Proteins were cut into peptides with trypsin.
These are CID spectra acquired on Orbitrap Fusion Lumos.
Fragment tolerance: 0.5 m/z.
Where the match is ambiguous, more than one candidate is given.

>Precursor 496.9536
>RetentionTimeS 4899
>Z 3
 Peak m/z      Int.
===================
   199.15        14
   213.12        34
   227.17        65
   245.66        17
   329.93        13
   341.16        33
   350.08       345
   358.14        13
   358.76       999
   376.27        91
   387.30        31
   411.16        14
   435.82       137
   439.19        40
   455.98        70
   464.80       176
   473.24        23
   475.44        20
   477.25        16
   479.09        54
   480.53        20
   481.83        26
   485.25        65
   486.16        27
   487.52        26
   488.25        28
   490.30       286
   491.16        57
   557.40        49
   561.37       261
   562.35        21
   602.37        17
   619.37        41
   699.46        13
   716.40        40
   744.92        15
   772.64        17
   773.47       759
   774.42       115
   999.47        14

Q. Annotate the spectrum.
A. 376.27 y1, 619.37 y3, 716.40 y4, 358.76 y4++, 464.80 y6++, 561.37 b3, 773.47 b5, 387.30 b5++, 435.82 b6++, 557.40 b8++, 490.30 y2 or b2, 562.35 b3 isotope, 774.42 b5 isotope

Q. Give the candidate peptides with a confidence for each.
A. [TMT6plex]-LFAPDPENK[TMT6plex] 0.99

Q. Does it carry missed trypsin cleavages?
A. None present.

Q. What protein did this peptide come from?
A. Intermembrane lipid transfer protein VPS13B (VPS13B, Q7Z7G8), residues 1337 to 1345.

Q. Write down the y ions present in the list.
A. y1, y3, y4 and y6.